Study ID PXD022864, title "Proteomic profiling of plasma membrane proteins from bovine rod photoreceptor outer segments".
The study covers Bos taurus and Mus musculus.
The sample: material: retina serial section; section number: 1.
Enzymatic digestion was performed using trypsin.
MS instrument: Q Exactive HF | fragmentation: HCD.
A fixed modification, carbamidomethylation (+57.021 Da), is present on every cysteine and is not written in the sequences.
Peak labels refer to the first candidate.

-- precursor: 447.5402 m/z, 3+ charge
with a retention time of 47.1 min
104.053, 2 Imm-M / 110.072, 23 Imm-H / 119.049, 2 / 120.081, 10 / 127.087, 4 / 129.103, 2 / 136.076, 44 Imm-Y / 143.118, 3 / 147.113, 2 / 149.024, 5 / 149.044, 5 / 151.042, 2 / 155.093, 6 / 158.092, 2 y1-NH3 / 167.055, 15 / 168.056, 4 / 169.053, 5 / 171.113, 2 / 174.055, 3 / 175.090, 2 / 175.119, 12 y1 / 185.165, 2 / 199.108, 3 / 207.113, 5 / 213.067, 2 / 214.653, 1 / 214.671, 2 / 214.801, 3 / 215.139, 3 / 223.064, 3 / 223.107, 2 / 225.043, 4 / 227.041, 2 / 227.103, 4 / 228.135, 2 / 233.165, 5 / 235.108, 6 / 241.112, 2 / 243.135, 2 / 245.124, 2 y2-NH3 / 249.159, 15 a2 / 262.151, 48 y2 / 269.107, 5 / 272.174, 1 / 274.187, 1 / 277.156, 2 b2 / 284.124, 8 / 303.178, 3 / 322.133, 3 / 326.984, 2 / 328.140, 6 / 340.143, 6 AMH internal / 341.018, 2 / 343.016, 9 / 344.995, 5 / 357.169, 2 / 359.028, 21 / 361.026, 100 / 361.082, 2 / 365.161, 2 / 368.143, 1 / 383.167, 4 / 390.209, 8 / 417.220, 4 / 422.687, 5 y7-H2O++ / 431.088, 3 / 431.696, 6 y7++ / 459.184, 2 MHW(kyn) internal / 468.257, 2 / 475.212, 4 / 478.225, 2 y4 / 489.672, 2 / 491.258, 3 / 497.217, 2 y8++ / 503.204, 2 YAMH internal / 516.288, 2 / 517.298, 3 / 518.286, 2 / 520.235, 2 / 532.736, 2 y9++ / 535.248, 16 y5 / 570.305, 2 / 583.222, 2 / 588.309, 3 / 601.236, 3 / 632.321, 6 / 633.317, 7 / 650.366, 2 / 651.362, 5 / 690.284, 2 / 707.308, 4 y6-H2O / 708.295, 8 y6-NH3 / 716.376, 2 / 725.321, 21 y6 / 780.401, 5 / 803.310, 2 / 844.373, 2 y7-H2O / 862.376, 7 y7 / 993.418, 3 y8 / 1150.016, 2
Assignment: IYAMHW(kyn)GTDSR - good
Modifications: oxidation to kynurenine on W6 | Calculated mass: 1339.5979 Da | Bond coverage: 8 of 10 | Observed mass: 1339.599 Da